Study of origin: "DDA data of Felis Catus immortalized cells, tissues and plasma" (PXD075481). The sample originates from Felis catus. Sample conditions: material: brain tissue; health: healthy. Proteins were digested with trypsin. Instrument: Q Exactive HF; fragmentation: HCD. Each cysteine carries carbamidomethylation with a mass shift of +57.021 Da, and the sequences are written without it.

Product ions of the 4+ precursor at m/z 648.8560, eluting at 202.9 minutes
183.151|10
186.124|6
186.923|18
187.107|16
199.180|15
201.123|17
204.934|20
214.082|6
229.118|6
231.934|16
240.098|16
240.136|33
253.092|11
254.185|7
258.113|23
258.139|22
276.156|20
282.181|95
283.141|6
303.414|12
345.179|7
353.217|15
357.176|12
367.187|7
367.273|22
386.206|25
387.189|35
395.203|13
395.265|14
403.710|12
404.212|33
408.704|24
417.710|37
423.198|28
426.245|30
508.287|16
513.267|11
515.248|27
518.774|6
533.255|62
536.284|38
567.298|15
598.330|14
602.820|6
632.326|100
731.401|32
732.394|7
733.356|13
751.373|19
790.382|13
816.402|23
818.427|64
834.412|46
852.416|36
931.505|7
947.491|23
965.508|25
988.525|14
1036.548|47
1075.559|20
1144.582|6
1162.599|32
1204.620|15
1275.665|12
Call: AVDHINTTIAPALISSGLSVVEQEK
Est. probability: 0.99
Modified residues: none
Molecular formula: C113H190N30O39
Theoretical neutral mass: 2591.3806 Da
Bonds covered: 19 of 24
Protein: phosphopyruvate hydratase (ENO2, A0ABI7YLD6)
Taxon: Felis catus
Measured neutral mass: 2591.395 Da
Stretches of unproven order: A1-H4, N6-T7, E24-K25
Peak assignments:
ion	m/z
y2 +EK	276.156
y3 +Q	404.212
y4 +E	533.255
y5 +V	632.326
y6 +V	731.401
y7 +S	818.427
y8 +L	931.505
y9 +G	988.525
y10 +S	1075.559
y11 +S	1162.599
y12 +I	1275.665
b4	423.198
b5 +I	536.284
b7 +NT	751.373
b8 +T	852.416
b9 +I	965.508
b10 +A	1036.548
b10^2	518.774
b11^2 +P	567.298
b12 +A	1204.620
b12^2	602.820
y3-H2O	386.206
y3-NH3	387.189
y4-H2O	515.248
y11-H2O	1144.582
b7-H2O	733.356
b7-H2O^2	367.187
b8-H2O	834.412
b8-H2O^2	417.710
b9-H2O	947.491
a4	395.203
a5	508.287
int. SV	187.107
int. IS	201.123
int. VE	229.118
int. APA	240.136
int. DH	253.092
int. IAP	282.181
int. ISSG	345.179
int. IAPA	353.217
int. VEQ	357.176
int. PALI	395.265